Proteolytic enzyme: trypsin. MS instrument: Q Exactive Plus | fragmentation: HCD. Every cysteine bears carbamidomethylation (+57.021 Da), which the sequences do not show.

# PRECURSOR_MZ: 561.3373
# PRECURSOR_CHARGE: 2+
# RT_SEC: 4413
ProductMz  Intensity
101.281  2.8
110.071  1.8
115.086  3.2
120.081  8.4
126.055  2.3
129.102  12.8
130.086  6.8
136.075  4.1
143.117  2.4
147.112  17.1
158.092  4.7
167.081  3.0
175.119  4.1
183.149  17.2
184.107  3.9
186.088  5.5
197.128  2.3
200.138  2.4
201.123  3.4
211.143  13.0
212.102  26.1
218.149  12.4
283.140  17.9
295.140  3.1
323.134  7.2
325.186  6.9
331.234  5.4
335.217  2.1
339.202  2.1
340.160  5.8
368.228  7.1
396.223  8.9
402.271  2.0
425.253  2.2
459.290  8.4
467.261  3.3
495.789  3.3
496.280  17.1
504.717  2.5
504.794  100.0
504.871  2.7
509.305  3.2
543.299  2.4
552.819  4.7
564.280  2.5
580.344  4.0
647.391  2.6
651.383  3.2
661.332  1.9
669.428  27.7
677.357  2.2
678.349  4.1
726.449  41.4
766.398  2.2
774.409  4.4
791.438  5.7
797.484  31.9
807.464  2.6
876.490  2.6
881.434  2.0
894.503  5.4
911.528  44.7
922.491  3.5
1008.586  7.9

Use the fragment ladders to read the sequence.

For precursor m/z 561.3373 and charge 2+: neutral mass 1120.660 Da.

y ions read from the C-terminal end; the starting point is water plus a proton (19.018):
y1 147.112: +128.094 = K
y2 218.149: +71.037 = A
y3 331.234: +113.085 = L/I
y4 402.271: +71.037 = A
y5 459.290: +57.019 = G
y7 669.428: +210.138 = a gap consistent with L/I + P
y8 726.449: +57.021 = G
y9 797.484: +71.035 = A
y10 911.528: +114.044 = N
y11 1008.586: +97.058 = P
From the end of the y ladder to the whole peptide (MH+): 113.08 = L/I

For the b series, read from the N-terminus and start from a proton (1.007):
b2 211.143: +210.136 = a gap consistent with L/I + P
b3 325.186: +114.043 = N
b4 396.223: +71.037 = A
b 791.438: +395.215 = unidentified residues
End of the b ladder to MH+ - H2O: 312.22 = maybe R + R

The steps fix LPNAG(210.138 Da)GALAK, where a mass stands for residues that they leave open. Each L may be isoleucine.

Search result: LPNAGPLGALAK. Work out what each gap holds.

Gap 210.138 -> PL (210.137)
Peptide mass: 1120.660 Da (calculated).

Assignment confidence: 0.99
Peak identities: y11(2+) 504.794, y10 911.528, y8 726.449, y9 797.484, y7 669.428, int(PN) 212.102, int(PNA) 283.140, a2 183.149, y1 147.112, y11-NH3(2+) 496.280, b2 211.143, y1-H2O 129.102, y2 218.149, b4 396.223, y5 459.290, y11 1008.586, a4 368.228, b3 325.186, y1-NH3 130.086, int(PNAG) 340.160, b9 791.438, int(NA) 186.088, y3 331.234, y10-NH3 894.503, int(NA-CO) 158.092, precursor-NH3(2+) 552.819, b9-NH3 774.409, int(PN-CO) 184.107, y2-NH3 201.123, y2-H2O 200.138, int(AGPL) 339.202, y7(2+) 335.217, y4 402.271